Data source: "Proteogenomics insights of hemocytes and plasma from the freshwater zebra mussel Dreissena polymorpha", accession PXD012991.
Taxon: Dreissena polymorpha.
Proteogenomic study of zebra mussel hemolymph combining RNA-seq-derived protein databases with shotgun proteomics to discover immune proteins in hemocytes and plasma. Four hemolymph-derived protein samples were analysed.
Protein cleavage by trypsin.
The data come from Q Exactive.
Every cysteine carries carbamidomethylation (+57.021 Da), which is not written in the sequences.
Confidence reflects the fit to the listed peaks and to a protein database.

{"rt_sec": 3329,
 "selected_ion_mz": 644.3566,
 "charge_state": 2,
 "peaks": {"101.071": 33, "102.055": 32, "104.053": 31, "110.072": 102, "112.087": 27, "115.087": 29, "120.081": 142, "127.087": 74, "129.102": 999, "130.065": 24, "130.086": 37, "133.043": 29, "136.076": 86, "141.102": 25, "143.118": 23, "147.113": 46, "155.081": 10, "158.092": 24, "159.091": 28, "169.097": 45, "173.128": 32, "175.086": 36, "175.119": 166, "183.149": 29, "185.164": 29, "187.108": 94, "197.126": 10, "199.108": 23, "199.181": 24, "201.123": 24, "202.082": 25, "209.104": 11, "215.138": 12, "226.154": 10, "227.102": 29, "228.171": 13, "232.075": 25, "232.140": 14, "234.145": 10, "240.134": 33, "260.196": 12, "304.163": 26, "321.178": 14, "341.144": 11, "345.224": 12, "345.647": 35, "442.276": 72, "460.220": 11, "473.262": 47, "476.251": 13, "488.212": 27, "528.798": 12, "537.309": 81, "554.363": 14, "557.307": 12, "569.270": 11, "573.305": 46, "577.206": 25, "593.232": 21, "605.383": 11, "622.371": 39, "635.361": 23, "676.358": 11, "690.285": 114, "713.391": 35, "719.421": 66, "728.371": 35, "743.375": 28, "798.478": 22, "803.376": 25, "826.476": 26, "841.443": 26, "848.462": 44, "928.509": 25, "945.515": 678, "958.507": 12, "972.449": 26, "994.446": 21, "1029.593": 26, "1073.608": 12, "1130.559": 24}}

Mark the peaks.
ion	m/z
immonium E	102.055
immonium R-NH3	112.087
immonium F	120.081
y1-NH3	158.092
y1	175.119
a2	187.108
y2	232.140
internal-PEN	341.144
y3	345.224
y8++	473.262
internal-PENF	488.212
y9++	537.309
y5	605.383
y6	719.421
y7	848.462
y8	945.515
y9	1073.608

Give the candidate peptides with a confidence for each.
DVKPENFIIGR
Posterior probability: 99%
Probable co-eluting peptide: VRIESQLIGEEGGMISSK [z=3] - y1 147.113, y2 234.145, y3 321.178, b6 713.391, b7 826.476, y10 994.446